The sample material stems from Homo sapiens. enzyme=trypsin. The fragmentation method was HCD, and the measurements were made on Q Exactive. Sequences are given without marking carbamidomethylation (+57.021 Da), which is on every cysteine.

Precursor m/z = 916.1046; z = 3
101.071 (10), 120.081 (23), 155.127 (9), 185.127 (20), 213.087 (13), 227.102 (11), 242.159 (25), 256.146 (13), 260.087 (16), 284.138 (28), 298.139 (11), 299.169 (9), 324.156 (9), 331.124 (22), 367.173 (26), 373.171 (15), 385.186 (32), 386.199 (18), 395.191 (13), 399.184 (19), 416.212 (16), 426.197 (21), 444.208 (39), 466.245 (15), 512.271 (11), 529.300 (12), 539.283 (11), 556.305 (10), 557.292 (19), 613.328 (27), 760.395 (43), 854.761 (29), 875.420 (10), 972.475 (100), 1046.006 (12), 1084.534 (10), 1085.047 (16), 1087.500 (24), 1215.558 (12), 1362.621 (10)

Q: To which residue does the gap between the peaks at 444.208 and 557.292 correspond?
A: Delta = 113.084; match: leucine or isoleucine (L/I) (residue mass 113.084).

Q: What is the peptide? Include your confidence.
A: ASGDLIPWTVSEQFQDPDFGGLSGGR[+10.0083]
Estimated confidence: near certain, 99%

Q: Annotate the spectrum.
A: 185.127 y1 | 299.169 y3 | 386.199 y4 | 556.305 y6 | 613.328 y7 | 760.395 y8 | 875.420 y9 | 972.475 y10 | 1087.500 y11 | 1215.558 y12 | 1362.621 y13 | 331.124 b4 | 444.208 b5 | 557.292 b6 | 426.197 b5-H2O | 539.283 b6-H2O | 416.212 a5 | 529.300 a6 | 213.087 internal DP | 256.146 internal PW-CO | 260.087 internal SGD | 284.138 internal PW | 367.173 internal PWT-H2O | 373.171 internal SGDL | 385.186 internal PWT | 101.071 immonium Q | 120.081 immonium F

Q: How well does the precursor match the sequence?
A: By calculation the m/z is 916.1043, which means an error of +0.4 ppm.